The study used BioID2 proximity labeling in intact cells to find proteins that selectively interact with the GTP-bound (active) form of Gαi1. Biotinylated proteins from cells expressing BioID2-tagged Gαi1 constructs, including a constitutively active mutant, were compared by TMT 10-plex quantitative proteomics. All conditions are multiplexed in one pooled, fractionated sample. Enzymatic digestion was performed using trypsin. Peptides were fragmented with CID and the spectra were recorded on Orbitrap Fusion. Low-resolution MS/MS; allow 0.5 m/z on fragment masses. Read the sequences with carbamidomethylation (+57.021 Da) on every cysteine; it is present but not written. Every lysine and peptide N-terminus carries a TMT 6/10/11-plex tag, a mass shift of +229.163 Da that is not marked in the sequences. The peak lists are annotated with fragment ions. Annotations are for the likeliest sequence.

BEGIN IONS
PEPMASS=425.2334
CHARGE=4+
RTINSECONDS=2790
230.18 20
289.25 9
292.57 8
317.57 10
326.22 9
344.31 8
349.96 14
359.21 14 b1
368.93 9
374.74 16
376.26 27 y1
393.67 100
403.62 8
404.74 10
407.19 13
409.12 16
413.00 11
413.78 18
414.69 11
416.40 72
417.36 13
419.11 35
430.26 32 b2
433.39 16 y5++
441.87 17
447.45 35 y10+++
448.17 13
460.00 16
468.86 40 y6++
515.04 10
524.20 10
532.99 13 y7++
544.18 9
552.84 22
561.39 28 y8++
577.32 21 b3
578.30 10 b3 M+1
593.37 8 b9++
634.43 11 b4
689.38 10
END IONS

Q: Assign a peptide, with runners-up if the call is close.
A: EAFGQAHTNHK (prob. 0.99)

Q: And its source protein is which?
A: Protein bicaudal D homolog 2 (BICD2, Q8TD16), residues 80 to 90.